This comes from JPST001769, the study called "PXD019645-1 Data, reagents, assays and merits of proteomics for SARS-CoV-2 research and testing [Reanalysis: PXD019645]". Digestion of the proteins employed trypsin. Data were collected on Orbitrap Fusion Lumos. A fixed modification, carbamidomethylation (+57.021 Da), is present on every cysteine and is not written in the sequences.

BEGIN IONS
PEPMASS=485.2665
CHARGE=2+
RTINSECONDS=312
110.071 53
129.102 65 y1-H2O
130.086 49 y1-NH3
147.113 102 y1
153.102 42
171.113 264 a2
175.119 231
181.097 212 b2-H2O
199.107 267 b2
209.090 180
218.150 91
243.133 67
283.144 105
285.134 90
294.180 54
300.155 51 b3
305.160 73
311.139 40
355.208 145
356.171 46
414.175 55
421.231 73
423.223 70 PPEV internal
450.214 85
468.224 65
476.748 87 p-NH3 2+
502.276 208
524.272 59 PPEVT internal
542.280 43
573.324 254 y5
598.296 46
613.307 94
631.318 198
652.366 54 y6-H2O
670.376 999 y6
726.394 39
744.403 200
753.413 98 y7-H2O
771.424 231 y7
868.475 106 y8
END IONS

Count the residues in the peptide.
Residues: 9.

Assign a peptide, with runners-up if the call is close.
TPTPPEVTK
Probability correct: 0.99
Other possibilities: none close

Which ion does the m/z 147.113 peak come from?
m/z 147.113 is labelled y1, which refers to the last residue (K), charge 1+.